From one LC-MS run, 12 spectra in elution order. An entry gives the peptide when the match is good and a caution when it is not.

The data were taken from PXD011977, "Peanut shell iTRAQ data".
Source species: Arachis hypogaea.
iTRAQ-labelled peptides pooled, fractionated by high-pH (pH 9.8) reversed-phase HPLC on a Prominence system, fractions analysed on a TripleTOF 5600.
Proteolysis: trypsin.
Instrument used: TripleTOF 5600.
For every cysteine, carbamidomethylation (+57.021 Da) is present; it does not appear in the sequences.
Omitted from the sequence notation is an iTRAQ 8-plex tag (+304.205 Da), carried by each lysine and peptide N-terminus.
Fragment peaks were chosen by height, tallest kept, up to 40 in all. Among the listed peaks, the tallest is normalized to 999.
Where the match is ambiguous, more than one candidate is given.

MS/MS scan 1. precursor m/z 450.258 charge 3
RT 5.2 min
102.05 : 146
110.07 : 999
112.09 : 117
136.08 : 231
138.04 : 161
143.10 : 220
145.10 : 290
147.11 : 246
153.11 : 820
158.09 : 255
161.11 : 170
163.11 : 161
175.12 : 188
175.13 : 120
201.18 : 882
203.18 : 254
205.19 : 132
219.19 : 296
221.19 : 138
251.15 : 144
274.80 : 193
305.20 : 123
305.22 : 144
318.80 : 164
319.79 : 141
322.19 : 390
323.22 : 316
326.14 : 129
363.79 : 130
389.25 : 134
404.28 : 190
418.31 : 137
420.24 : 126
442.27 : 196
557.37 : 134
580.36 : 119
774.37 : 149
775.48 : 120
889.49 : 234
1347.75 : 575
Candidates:
1) LRAEDVQGR via the M+1 peak - speculative, 35%
2) LRAEWVDR - speculative, 10%
Identified fragments (best match):
112.09 imm R-NH3
158.09 y1-NH3
175.12 y1
323.22 b3²⁺
557.37 b2-NH3
774.37 y7
889.49 b5

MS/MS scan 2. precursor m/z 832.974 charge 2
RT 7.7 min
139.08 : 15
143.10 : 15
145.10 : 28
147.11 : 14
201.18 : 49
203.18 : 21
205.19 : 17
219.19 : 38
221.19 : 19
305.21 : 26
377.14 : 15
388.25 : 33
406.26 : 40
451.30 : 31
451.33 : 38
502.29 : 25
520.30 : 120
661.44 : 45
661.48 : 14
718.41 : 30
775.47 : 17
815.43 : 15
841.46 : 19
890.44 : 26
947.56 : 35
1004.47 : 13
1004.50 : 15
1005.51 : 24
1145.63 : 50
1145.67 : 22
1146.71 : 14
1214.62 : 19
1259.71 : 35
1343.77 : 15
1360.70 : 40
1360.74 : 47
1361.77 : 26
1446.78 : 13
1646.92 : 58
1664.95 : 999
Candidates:
1) TNPTN(deam)GNPLK - good, 90%
Modified residues: deamidation on N5
Elemental formula: C58[13C]14H121N19[15N]2O23
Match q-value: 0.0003
Order not shown by the fragments: P3-T4, N5-G6, P8-L9
Identified fragments:
305.21 whole tag
406.26 b1
502.29 b2-H2O
520.30 b2
661.44 y3
718.41 b4
815.43 b5-H2O
890.44 b6
947.56 y6
1004.50 b7
1145.63 y8
1214.62 b9
1259.71 y9

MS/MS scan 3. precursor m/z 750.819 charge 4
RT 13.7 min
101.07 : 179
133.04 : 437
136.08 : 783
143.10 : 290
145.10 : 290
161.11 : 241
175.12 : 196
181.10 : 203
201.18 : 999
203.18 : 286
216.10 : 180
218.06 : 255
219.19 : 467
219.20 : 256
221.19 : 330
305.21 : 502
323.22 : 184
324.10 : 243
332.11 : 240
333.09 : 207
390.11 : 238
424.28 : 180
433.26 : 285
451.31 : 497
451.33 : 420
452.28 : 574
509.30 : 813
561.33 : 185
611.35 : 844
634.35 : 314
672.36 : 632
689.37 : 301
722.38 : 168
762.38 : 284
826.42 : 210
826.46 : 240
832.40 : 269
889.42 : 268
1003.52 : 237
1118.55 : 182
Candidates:
1) FGYCGNTN(deam)DYCGDGCQSQCK - speculative, 35%
2) FGYCGNTNDYCGDGCQSQCK via the M+1 peak - speculative, 20%
3) FGYCGN(deam)TNDYCGDGCQSQCK - speculative, 20%
4) FGYCGNTNDYCGDGCQ(deam)SQCK - speculative, 5%
Identified fragments (best match):
101.07 imm Q
133.04 imm C(cam)
136.08 imm Y
332.11 TN(deam)D internal
333.09 CGD internal
424.28 a1
451.31 y1
452.28 b1
509.30 b2
611.35 y2
672.36 b3
722.38 y3-NH3
826.42 y4
832.40 b4
889.42 b5

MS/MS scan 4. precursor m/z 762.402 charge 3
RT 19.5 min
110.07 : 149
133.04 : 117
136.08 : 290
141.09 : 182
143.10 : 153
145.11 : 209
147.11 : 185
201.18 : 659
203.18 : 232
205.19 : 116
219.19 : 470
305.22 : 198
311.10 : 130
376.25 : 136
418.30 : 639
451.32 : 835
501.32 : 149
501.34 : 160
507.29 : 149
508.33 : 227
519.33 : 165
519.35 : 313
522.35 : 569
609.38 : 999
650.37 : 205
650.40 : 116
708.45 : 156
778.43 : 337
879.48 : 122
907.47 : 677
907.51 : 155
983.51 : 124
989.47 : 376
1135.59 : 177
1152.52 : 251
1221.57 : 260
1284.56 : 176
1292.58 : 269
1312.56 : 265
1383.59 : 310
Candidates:
1) LTMQEIDNSN(-nh3)GSVSAK - speculative, 35%
2) LTMQEIDN(-nh3)SNGSVSAK - speculative, 35%
Identified fragments (best match):
418.30 b1
451.32 y1
501.34 b2-H2O
519.35 b2
522.35 y2
609.38 y3
650.37 b3
708.45 y4
778.43 b4
879.48 a5
907.47 b5
1135.59 b7

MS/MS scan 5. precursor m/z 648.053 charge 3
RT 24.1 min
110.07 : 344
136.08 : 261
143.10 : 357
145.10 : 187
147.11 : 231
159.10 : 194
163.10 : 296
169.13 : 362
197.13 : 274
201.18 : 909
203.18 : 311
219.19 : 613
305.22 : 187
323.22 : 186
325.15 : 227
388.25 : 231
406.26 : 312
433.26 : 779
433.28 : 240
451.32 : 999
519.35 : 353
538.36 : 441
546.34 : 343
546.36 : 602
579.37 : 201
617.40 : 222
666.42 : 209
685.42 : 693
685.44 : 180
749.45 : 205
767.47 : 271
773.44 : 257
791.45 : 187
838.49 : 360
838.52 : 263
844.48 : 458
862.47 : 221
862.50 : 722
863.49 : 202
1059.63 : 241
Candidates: no peptide assigned

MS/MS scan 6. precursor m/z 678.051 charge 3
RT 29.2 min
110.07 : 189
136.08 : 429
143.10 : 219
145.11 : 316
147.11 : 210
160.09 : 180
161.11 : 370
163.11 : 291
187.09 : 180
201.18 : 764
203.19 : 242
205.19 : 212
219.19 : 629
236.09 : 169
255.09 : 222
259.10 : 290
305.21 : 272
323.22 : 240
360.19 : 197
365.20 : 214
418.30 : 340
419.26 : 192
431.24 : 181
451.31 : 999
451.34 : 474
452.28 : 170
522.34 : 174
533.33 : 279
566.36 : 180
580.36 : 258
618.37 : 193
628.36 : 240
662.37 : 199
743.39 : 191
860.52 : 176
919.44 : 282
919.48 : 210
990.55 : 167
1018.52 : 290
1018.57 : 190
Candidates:
1) IDEEQVIYGLDK via the M+2 peak - firm, 99%
Modified residues: only the fixed ones
Elemental formula: C77[13C]14H148N20[15N]2O29
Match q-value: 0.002
Order not shown by the fragments: E4-Q5, I7-L10
Identified fragments:
136.08 imm Y
418.30 b1
451.31 y1
533.33 b2
566.36 y2
662.37 b3
919.48 b5
990.55 a6
1018.52 b6

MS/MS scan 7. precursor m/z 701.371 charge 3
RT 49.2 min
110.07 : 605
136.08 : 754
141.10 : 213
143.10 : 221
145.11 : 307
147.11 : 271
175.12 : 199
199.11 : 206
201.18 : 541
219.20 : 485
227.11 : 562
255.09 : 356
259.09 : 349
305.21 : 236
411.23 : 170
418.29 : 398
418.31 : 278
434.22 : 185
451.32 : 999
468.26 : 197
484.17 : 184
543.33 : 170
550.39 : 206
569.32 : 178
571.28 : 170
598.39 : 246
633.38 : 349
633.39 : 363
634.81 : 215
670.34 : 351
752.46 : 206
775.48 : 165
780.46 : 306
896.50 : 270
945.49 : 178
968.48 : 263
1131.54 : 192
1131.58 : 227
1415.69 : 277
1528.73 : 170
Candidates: none found

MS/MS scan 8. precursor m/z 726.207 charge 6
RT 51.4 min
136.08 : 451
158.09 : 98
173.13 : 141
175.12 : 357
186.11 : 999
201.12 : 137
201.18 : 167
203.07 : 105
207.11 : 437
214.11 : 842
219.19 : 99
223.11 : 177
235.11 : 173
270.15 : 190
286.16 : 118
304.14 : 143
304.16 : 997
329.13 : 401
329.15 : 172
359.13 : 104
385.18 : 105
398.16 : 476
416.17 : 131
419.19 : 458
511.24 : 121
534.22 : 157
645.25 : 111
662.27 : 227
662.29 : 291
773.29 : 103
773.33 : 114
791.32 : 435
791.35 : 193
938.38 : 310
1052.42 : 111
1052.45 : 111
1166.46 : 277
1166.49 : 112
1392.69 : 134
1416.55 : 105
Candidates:
1) MHEGRPHAGDMIAN(deam)GDIQLMVITSSGDALDRIDGLALR via the M+1 peak - tentative, 40%
2) MHEGRPHAGDMIANGDIQLMVITSSGDALDRIDGLALR via the M+2 peak - speculative, 15%
Identified fragments (best match):
158.09 y1-NH3
175.12 y1
1392.69 b10

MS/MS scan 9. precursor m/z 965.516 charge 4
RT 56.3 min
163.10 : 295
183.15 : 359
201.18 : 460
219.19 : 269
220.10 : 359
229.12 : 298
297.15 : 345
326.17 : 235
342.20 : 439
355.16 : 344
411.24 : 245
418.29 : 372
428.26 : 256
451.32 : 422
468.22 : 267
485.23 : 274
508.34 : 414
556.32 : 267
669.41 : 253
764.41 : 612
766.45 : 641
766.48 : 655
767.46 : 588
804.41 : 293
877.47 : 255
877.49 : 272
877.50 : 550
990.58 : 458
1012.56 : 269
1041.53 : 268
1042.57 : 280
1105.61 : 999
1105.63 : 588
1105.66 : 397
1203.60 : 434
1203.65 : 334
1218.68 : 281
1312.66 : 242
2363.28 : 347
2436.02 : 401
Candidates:
1) SGTDVLLDLLSVGSPAQSSSSTVDILSSNTN(deam)GK - speculative, 35%
2) SGTDVLLDLLSVGSPAQSSSSTVDILSSNTNGK via the M+1 peak - speculative, 15%
Identified fragments (best match):
342.20 LLD internal
451.32 y1
508.34 y2
764.41 b5
877.50 b6
990.58 b7
1105.61 b8
1312.66 y24-NH3²⁺

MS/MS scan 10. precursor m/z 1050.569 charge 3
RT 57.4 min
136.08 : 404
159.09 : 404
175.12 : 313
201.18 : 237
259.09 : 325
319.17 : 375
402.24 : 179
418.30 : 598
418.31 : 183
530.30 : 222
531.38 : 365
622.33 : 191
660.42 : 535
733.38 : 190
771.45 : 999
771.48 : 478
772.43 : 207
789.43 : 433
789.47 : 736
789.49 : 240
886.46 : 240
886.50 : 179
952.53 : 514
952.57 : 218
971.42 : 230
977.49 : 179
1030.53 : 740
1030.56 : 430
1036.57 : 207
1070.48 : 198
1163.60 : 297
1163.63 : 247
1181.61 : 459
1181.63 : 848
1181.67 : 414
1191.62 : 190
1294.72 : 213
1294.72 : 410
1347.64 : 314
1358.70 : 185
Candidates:
1) LLEEYTQILVVNADNVGSN(deam)QLQNIR via the M+1 peak - fair, 80%
2) LLEEYTQILVVN(deam)ADNVGSN(deam)QLQNIR - speculative, 5%
Identified fragments (best match):
136.08 imm Y
175.12 y1
259.09 EE internal
402.24 y3
418.30 b1
530.30 y4
531.38 b2
622.33 y11²⁺
660.42 b3
771.45 y6
789.47 b4
886.46 y7
952.53 b5
1030.53 y9
1163.63 b7-H2O
1181.63 b7
1294.72 b8

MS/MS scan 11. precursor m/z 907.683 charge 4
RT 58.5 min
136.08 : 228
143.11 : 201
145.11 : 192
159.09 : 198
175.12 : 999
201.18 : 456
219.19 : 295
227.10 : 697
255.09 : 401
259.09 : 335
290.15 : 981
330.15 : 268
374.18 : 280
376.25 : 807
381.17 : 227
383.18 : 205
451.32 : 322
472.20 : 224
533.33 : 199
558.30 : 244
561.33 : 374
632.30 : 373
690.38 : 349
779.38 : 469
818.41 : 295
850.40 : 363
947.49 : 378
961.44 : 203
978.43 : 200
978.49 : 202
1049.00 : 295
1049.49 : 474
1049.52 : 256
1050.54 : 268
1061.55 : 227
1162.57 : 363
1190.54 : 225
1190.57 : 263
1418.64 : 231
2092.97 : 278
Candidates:
1) AGQEQENEGGNIFSGFTPEFLAQAFQVDDR, carrying a sodium ion in place of a proton (+21.982 Da) at an undetermined site - tentative, 40%
Identified fragments:
175.12 y1
290.15 y2
376.25 b1
533.33 a3
561.33 b3
632.30 y5
690.38 b4
779.38 y6
850.40 y7
947.49 b6
961.44 y8-NH3
978.49 y8
1049.00 y18²⁺
1049.49 y9
1162.57 y10
1190.57 b8
1418.64 b11

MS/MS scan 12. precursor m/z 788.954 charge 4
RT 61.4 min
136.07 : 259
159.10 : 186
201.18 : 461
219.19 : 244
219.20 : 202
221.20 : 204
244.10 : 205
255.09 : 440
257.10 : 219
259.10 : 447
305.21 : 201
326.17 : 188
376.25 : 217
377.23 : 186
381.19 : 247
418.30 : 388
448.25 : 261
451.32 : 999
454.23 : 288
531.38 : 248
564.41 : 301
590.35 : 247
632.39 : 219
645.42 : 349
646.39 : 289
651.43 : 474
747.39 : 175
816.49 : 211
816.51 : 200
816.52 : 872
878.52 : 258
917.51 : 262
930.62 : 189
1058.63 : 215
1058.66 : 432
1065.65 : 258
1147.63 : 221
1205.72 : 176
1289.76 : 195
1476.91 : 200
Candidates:
1) LIDLGLEFTPIDQIITDAVESLK via the M+1 peak - good, 85%
2) LIDLGLEFTPIDQ(deam)IITDAVESLK - speculative, 5%
Modified residues: only the fixed ones
Elemental formula: C130[13C]14H239N31[15N]2O44
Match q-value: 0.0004
Order not shown by the fragments: D3-G5, L6-E7, T9-E20
Identified fragments (best match):
305.21 whole tag
418.30 b1
451.32 y1
531.38 b2
564.41 y2
651.43 y3
816.51 b5
1058.63 b7
1205.72 b8